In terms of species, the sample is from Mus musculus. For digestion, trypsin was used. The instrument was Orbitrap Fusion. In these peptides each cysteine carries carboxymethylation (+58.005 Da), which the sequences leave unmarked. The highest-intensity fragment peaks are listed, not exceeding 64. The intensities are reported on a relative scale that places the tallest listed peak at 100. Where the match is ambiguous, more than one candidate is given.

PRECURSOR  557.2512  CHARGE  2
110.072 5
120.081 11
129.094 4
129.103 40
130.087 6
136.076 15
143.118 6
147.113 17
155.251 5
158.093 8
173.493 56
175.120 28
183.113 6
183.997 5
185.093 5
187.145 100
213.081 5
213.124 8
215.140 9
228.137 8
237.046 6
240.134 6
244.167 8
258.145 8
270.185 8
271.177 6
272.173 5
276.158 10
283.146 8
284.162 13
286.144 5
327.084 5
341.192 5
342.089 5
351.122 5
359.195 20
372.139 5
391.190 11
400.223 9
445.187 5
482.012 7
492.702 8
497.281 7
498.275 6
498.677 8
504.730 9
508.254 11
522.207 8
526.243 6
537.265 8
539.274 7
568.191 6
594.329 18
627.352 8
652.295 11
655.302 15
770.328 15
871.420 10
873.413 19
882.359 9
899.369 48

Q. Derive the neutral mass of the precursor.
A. The neutral mass is 1112.488 Da, from (m/z − 1.00728) × 2.

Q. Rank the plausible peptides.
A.
#1 TIEDYTDEK | near certain, 99%

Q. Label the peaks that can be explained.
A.
129.10 y(1)-H2O
130.09 y(1)-NH3
136.08 Imm-Y
147.11 y(1)
187.15 a(2)
215.14 b(2)
258.15 y(2)-H2O
276.16 y(2)
391.19 y(3)
655.30 y(5)
770.33 y(6)
882.36 y(7)-NH3
899.37 y(7)

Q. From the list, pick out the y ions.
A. y1, y2, y3, y5, y6 and y7.

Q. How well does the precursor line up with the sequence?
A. +0.4 ppm, based on a calculated m/z of 557.2510.

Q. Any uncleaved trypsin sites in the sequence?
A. None present.

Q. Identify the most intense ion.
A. It is a(2) at m/z 187.145: the first 2 residues (TI), charge 1+, minus CO.